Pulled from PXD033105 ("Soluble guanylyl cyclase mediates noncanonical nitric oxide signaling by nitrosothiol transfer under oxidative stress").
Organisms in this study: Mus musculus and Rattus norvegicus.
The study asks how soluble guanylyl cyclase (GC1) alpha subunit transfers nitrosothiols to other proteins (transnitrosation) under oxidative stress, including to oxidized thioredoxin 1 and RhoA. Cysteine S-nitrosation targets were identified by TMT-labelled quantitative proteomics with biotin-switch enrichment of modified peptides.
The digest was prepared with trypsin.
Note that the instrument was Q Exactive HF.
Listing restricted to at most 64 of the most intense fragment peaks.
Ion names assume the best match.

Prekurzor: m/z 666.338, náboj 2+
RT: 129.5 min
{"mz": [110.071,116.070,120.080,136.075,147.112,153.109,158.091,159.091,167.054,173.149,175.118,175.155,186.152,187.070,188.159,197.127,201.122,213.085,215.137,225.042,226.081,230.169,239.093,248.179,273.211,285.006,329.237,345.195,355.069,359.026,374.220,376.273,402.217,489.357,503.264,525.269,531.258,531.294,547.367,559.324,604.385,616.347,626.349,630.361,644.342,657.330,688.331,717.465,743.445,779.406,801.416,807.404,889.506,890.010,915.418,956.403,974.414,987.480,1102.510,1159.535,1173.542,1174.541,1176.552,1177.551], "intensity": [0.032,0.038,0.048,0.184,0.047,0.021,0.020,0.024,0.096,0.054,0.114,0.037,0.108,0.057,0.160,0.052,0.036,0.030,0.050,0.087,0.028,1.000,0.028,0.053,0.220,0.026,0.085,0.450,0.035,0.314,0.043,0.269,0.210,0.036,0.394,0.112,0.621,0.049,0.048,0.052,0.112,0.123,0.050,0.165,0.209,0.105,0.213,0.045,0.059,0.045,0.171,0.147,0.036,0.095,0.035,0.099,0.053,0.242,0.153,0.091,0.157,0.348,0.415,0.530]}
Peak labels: y1 +K[+229.1629] = 376.273, y2 +C[+45.9877] = 525.269, y3 +Y = 688.331, y4 +L = 801.416, y6 +GE = 987.480, b1 +[+229.1629]-D = 345.195, b2 +G = 402.217, b3 +E = 531.258, b4 +L = 644.342, b5 +Y = 807.404, b6 +C[+45.9877] = 956.403, a2 = 374.220, a3 = 503.264, a4 = 616.347, a5 = 779.406, precursor-H2O^2 = 657.330, imm Y = 136.075, intact tag = 230.169
Proposed peptide: [+229.1629]-DGELYC[+45.9877]K[+229.1629] - likely / [+229.1629]-DGEIYC[+45.9877]K[+229.1629] - unlikely
The I/L forms fit the peaks equally well.
Observed mass: 1330.661 Da